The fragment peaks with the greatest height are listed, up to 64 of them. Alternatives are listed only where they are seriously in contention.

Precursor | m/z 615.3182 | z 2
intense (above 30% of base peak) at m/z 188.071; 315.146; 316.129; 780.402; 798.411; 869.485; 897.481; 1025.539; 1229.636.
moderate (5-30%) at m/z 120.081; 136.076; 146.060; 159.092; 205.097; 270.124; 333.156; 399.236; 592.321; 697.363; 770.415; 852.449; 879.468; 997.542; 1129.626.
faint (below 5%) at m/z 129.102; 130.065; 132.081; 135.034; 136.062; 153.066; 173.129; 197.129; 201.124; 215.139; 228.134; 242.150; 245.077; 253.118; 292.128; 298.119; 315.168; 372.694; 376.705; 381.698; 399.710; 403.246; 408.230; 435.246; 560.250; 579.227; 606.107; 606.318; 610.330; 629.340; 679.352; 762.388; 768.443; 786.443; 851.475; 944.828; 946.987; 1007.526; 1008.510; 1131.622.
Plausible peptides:
  EIRPNSTVQW, near certain, 99%
Modified residues: none; Monoisotopic mass: 1228.6200 Da; Explained intensity: 73%; Backbone bonds with an ion: 6 of 9; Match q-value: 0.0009; From protein: Coagulation factor XIII A chain (F13A1, P00488); Protein positions: 683-692; Organism: Homo sapiens; Precursor neutral mass: 1228.622 Da; Order not shown by the fragments: E1-R3, P4-N5
Interpreted peaks: 1025.539 is b9; 897.481 is b8; 869.485 is a8; 315.146 is y2-H2O; 798.411 is b7; 1229.636 is precursor; 780.402 is b7-H2O; 316.129 is y2-NH3; 997.542 is a9; 205.097 is y1; 879.468 is b8-H2O; 333.156 is y2; 159.092 is immonium W; 399.236 is b3; 770.415 is a7; 592.321 is b5-H2O; 697.363 is b6; 679.352 is b6-H2O; 606.318 is precursor-H2O²⁺; 228.134 is internal VQ; 215.139 is a2; 201.124 is internal TV; 399.710 is b7²⁺; 1007.526 is b9-H2O; 173.129 is internal TV-CO; 1008.510 is b9-NH3; 610.330 is b5

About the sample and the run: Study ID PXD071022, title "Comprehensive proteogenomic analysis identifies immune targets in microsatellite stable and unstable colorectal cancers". The sample originates from Homo sapiens. Sample details: material: primary tumor tissue (large intestine); clinical group: colorectal adenocarcinoma; extract: HLA class I peptides (W6/32 immunoprecipitation). Protease digestion: not performed. The measurements were made on Orbitrap Ascend.